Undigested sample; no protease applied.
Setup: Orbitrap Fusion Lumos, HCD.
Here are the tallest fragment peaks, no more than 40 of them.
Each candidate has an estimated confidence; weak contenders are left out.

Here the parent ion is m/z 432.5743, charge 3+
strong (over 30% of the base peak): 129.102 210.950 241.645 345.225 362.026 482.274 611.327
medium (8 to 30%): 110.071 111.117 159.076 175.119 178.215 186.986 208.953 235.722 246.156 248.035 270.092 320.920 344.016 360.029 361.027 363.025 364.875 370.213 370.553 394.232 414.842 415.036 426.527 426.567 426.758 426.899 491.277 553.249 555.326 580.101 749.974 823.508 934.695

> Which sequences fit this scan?
DAKELKEHVAR, confident

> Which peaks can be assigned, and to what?
110.071 → imm H
159.076 → a2
175.119 → y1
241.645 → y4 2+
246.156 → y2
345.225 → y3
370.213 → y6 2+
370.553 → y9 3+
394.232 → y10 3+
426.567 → precursor-H2O 3+
426.758 → y7 2+
426.899 → precursor-NH3 3+
491.277 → y8 2+
555.326 → y9 2+
611.327 → y5